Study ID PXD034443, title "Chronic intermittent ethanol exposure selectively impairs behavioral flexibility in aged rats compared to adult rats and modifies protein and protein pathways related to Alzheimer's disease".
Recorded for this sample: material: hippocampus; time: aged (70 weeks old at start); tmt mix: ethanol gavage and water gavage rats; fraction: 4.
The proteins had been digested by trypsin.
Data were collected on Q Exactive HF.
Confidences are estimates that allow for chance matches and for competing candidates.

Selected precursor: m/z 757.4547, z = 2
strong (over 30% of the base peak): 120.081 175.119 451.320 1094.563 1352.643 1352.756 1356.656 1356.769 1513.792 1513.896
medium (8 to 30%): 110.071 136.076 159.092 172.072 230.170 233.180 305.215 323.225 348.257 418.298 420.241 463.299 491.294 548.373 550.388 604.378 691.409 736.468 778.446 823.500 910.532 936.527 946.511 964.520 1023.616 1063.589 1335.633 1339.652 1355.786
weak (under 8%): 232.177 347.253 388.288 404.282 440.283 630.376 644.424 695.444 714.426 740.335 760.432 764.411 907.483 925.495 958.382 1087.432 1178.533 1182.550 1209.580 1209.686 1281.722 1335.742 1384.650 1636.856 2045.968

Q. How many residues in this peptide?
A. The peptide is 7 residues long.

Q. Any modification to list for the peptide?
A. Yes, this peptide carries a TMTpro tag on the N-terminus and a TMTpro tag on K7.

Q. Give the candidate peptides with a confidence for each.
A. [TMTpro]-WLSSWVK[TMTpro]
ID confidence: 0.99
Also possible: none

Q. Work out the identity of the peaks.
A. [(159.092, "Imm-W"), (305.215, "tag ion"), (451.320, "y1+"), (463.299, "a1+"), (491.294, "b1+"), (550.388, "y2+"), (604.378, "b2+"), (691.409, "b3+"), (736.468, "y3+"), (760.432, "b4-H2O+"), (778.446, "b4+"), (823.500, "y4+"), (910.532, "y5+"), (936.527, "a5+"), (946.511, "b5-H2O+"), (964.520, "b5+"), (1023.616, "y6+"), (1063.589, "b6+"), (1513.896, "precursor+")]

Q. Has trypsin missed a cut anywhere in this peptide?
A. None were missed.

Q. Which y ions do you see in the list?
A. y1, y2, y3, y4, y5 and y6.